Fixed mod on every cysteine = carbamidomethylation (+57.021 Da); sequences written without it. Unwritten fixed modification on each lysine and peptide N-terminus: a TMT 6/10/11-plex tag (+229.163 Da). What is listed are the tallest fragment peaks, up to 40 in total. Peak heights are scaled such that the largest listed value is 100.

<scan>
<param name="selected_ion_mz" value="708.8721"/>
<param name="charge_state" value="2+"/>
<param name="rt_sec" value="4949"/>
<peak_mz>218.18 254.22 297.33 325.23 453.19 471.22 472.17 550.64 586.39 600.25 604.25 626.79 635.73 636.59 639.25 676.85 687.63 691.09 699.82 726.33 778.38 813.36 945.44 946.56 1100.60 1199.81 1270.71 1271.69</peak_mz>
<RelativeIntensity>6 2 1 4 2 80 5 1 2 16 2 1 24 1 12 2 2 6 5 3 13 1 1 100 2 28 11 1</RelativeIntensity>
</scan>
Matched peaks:
946.56	b7
471.22	y5
1199.81	b10
778.38	b5
639.25	y7
1270.71	b11
218.18	y2
691.09	b4
699.82	precursor-18^2
472.17	y5 M+1
726.33	y8
1100.60	b9
1271.69	b11 M+1
Interpretation: TCLSSPAPGVAQ (0.99)
PTMs: only the fixed ones
Molecular formula: C57[13C]4H102N15[15N]O20S
Precursor mass error: +1.1 ppm
Share of listed intensity explained: 81%
From protein: Lysophosphatidylcholine acyltransferase 2 (PAPYR_711, A0ABQ8UU98)
Position in protein: 339-350
Precursor neutral mass: 1415.730 Da

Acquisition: The sample derives from Paratrimastix pyriformis. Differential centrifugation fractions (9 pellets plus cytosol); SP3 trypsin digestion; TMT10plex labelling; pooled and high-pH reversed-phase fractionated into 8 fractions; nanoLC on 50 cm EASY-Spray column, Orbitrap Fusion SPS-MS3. The sample: material: cells; tmt channels: differential centrifugation subcellular fractions (LOPIT). The peptides come from proteins digested with trypsin. The spectra come from Orbitrap Fusion, and fragmentation was by CID. Low-resolution MS/MS; allow 0.5 m/z on fragment masses.